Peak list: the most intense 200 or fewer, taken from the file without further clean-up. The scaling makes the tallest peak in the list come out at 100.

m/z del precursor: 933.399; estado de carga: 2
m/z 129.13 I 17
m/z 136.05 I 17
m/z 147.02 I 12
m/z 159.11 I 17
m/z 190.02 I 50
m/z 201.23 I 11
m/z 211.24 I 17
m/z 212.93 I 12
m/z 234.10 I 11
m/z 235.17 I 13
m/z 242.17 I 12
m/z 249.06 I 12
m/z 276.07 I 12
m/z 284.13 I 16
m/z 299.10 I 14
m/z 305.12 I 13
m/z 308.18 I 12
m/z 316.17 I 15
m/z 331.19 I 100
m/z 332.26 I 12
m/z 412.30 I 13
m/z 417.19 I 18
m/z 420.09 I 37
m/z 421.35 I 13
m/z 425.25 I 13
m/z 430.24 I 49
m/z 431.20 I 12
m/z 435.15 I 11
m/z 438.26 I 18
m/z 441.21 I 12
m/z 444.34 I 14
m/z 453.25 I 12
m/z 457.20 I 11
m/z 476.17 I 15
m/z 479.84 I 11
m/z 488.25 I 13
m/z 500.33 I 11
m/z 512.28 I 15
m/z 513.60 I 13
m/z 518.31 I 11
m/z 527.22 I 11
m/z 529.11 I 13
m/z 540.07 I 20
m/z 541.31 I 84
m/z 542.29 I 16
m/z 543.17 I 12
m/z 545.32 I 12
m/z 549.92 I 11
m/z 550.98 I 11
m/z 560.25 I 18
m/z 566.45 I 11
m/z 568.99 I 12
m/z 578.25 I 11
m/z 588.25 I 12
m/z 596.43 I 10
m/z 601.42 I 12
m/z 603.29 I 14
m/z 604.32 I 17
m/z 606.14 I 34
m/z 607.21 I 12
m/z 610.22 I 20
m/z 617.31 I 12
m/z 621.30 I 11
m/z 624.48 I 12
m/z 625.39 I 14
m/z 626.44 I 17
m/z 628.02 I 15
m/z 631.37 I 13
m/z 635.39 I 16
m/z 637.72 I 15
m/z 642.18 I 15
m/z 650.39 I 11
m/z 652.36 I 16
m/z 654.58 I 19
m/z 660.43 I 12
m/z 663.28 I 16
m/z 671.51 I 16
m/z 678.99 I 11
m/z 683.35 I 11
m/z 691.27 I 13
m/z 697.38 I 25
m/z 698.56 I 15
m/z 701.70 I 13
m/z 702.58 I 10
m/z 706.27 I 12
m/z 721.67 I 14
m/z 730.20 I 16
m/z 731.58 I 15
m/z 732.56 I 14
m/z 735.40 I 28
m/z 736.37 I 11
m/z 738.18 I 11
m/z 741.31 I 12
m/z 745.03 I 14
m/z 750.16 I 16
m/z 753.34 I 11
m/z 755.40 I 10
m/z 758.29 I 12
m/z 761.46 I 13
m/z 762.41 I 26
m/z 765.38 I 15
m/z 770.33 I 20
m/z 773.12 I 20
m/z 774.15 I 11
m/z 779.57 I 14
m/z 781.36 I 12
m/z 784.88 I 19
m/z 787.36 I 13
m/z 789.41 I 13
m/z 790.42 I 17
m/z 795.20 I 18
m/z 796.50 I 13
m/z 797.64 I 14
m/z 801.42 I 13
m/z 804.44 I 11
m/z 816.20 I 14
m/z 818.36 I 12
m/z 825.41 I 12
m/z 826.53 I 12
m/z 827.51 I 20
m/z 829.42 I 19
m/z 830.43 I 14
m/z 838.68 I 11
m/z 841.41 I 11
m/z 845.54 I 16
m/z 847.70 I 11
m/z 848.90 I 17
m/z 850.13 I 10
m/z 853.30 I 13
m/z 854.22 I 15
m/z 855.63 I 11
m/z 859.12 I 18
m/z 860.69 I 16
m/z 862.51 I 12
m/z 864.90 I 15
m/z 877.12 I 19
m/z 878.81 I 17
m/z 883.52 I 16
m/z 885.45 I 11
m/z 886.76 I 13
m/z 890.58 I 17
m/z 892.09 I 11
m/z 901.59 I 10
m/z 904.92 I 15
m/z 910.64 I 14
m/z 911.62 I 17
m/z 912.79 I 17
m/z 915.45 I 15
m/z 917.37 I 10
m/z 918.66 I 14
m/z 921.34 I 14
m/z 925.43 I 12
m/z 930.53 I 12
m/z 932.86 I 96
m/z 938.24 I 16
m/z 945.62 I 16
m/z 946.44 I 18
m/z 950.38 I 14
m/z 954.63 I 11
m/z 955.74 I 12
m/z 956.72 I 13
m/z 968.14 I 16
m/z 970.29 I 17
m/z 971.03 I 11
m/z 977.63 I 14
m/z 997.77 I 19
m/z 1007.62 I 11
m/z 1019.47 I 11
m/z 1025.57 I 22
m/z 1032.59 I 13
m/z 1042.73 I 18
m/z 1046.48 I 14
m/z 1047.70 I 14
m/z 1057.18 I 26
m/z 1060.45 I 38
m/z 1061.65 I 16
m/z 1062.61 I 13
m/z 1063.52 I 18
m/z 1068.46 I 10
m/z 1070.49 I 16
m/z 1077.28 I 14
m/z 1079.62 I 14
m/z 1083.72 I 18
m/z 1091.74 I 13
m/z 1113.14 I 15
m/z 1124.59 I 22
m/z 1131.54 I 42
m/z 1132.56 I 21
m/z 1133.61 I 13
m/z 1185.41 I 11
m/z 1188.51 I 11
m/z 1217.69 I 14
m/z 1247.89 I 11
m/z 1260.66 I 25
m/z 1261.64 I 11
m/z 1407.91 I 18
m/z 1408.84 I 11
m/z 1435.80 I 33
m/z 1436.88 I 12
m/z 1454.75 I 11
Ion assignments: 147.02 y1; 234.10 y2; 331.19 y3; 444.34 y4; 541.31 y5; 1060.45 y9; 1131.54 y10; 1260.66 y11; 190.02 b1; 305.12 b2; 420.09 b3; 606.14 b4; 652.36 y6-NH3; 159.11 imm W; 542.29 y5 isotope; 607.21 b4 isotope; 1132.56 y10 isotope; 1261.64 y11 isotope
Candidate: (ac)-M(ox)DDWEAEDFQPLPSK, probability 99%
Chemical formula: C82H116N18O30S
Monoisotopic mass: 1864.7825 Da
Matched intensity: 17%
Precursor neutral mass: 1864.783 Da
Residues the ladder does not order: E7-Q10

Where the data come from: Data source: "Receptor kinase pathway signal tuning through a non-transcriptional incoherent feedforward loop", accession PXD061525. Sample organism: Arabidopsis thaliana. The sample: treatment: CLE45 peptide; material: roots; dose: 20 nM; time: 3 h treatment; extract: anti-GFP immunoprecipitate, gel lane 15-250 kDa. The proteins were cleaved with trypsin. Source instrument: Orbitrap Fusion. MS2 resolution: low (0.5 m/z tolerance).